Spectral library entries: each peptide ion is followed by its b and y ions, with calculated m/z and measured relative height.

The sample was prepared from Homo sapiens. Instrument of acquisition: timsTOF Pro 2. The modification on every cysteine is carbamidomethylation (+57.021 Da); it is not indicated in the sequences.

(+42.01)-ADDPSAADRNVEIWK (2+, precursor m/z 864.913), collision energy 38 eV
229.082 73 "b2" / 333.192 100 "y2" / 344.109 70 "b3" / 441.162 32 "b4" / 446.276 56 "y3" / 528.194 81 "b5" /
575.319 66 "y4" / 599.231 34 "b6" / 670.268 42 "b7" / 674.387 31 "y5" / 788.430 52 "y6" / 944.531 9 "y7" /
1055.439 8 "b10" / 1059.558 18 "y8" / 1130.595 37 "y9" / 1154.507 35 "b11" / 1283.550 9 "b12" / 1288.664 15 "y11" /
1385.717 10 "y12" / 1396.634 58 "b13" / 1582.713 32 "b14"

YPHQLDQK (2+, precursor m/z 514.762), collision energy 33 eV
275.171 100 "y2" / 390.198 13 "y3" / 503.282 64 "y4" / 526.241 91 "b4" / 631.341 41 "y5" / 639.325 67 "b5" /
754.352 23 "b6" / 768.400 65 "y6" / 865.453 67 "y7"

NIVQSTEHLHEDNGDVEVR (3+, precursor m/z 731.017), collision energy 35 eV
274.187 77 "y2" / 403.230 79 "y3" / 455.225 54 "b8++" / 455.261 40 "b4" / 502.298 78 "y4" / 542.293 69 "b5" /
580.296 43 "b10++" / 641.805 58 "y11++" / 644.818 100 "b11++" / 674.347 25 "y6" / 702.331 86 "b12++" / 710.334 69 "y12++" /
774.856 44 "y13++" / 788.390 66 "y7" / 825.379 76 "y14++" / 868.895 81 "y15++" / 903.417 96 "y8" / 909.442 61 "b8" /
932.925 58 "y16++" / 982.459 66 "y17++" / 1032.459 41 "y9" / 1169.518 39 "y10" / 1282.602 37 "y11"

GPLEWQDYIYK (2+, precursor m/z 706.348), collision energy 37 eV
268.166 65 "b3" / 310.176 43 "y2" / 397.208 100 "b4" / 423.260 67 "y3" / 583.287 79 "b5" / 586.324 80 "y4" /
701.350 40 "y5" / 711.346 48 "b6" / 826.373 43 "b7" / 829.409 45 "y6" / 989.436 39 "b8" / 1015.488 57 "y7" /
1102.520 35 "b9" / 1144.531 40 "y8" / 1257.615 31 "y9" / 1265.584 42 "b10"

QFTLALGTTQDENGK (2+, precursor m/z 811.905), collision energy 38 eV
318.177 33 "y3" / 561.303 45 "b5" / 674.387 47 "b6" / 690.305 25 "y6" / 731.409 55 "b7" / 791.353 16 "y7" /
892.401 32 "y8" / 949.422 100 "y9" / 1062.506 46 "y10" / 1133.543 8 "y11" / 1246.627 25 "y12" / 1347.675 7 "y13"

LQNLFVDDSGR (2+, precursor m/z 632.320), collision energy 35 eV
242.150 45 "b2" / 319.172 32 "y3" / 356.193 48 "b3" / 434.199 37 "y4" / 549.226 64 "y5" / 648.295 100 "y6" /
715.414 31 "b6" / 795.363 38 "y7" / 908.447 59 "y8" / 1022.490 5 "y9"

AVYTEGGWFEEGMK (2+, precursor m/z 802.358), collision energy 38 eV
334.176 73 "b3" / 335.175 94 "y3" / 435.224 52 "b4" / 464.217 100 "y4" / 564.266 77 "b5" / 593.260 82 "y5" /
621.288 72 "b6" / 678.309 89 "b7" / 740.328 79 "y6" / 926.408 80 "y7" / 983.429 44 "y8" / 1040.451 87 "y9" /
1169.493 37 "y10" / 1270.541 13 "y11"

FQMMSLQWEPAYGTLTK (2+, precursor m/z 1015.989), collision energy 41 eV
407.175 29 "b3" / 538.215 34 "b4" / 625.247 65 "b5" / 682.377 69 "y6" / 738.331 40 "b6" / 850.467 51 "y8" /
866.390 100 "b7" / 979.509 84 "y9" / 1052.469 58 "b8" / 1165.589 66 "y10" / 1181.512 54 "b9" / 1293.647 49 "y11" /
1406.731 81 "y12" / 1624.804 27 "y14"

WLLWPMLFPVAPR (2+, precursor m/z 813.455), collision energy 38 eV
272.172 55 "y2" / 300.171 100 "b2" / 413.255 29 "b3" / 442.277 21 "y4" / 539.330 39 "y5" / 599.334 28 "b4" /
686.398 46 "y6" / 696.387 32 "b5" / 799.482 34 "y7" / 930.523 29 "y8" / 940.511 27 "b7" / 1027.576 27 "y9" /
1087.580 6 "b8" / 1213.655 41 "y10" / 1326.739 21 "y11"

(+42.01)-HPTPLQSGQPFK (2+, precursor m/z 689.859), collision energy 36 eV
294.181 100 "y2" / 391.234 89 "y3" / 475.230 90 "b4" / 904.489 11 "y8" / 1001.541 49 "y9" / 1102.589 42 "y10"

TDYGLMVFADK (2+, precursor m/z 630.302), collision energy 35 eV
262.140 100 "y2" / 333.177 51 "y3" / 437.167 31 "b4" / 480.245 89 "y4" / 579.314 22 "y5" / 681.291 29 "b6" /
710.354 38 "y6" / 823.438 32 "y7" / 880.460 94 "y8" / 1043.523 65 "y9" / 1158.550 39 "y10"

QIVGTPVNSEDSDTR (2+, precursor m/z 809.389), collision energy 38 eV
242.150 66 "b2" / 276.167 8 "y2" / 391.194 63 "y3" / 478.226 31 "y4" / 499.287 52 "b5" / 593.253 91 "y5" /
695.409 20 "b7" / 809.327 26 "y7" / 809.452 35 "b8" / 923.370 72 "y8" / 1022.439 43 "y9" / 1025.526 9 "b10" /
1119.491 100 "y10" / 1140.553 35 "b11" / 1220.539 53 "y11" / 1277.560 100 "y12" / 1342.612 39 "b13" / 1376.629 81 "y13"

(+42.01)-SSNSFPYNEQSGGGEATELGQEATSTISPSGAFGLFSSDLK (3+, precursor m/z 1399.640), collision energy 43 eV
462.256 55 "y4" / 549.288 100 "y5" / 565.225 90 "b5" / 696.356 15 "y6" / 825.341 68 "b7" / 866.462 100 "y8" /
907.962 60 "y18++" / 1013.530 79 "y9" / 1068.427 74 "b9" / 1100.542 42 "y22++" / 1325.674 96 "y13" / 1400.680 53 "y28++" /
1412.706 67 "y14" / 1429.191 12 "y29++" / 1501.217 12 "y31++"